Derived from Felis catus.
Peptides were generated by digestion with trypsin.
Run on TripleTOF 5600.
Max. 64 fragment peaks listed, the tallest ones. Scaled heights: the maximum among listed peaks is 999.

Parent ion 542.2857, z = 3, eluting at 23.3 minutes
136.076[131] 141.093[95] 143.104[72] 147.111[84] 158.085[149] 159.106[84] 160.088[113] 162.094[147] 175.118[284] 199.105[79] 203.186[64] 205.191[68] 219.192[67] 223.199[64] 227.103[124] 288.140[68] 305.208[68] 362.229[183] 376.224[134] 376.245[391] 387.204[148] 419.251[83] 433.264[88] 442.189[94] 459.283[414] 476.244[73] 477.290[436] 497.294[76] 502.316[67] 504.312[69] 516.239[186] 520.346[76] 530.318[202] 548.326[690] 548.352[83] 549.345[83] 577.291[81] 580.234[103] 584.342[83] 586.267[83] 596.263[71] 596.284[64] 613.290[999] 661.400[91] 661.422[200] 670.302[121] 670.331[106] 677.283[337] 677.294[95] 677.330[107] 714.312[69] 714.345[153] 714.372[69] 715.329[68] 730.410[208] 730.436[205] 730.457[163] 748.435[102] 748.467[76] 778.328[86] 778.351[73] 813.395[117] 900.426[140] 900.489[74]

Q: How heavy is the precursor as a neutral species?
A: It is 1623.835 Da, since (m/z − 1.00728) × 3 gives that value.

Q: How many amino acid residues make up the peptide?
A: Residues: 12.

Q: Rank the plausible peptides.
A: [+304.2054]-ATALSVTPEM[+15.9949]ER
ID confidence: 0.99

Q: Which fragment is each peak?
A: 175.118: y1, 376.245: b1, 459.283: b2-H2O, 477.290: b2, 516.239: y4-CH4SO, 520.346: a3, 530.318: b3-H2O, 548.326: b3, 580.234: y4, 613.290: y5-CH4SO, 661.422: b4, 677.294: y5, 730.436: b5-H2O, 748.435: b5, 778.351: y6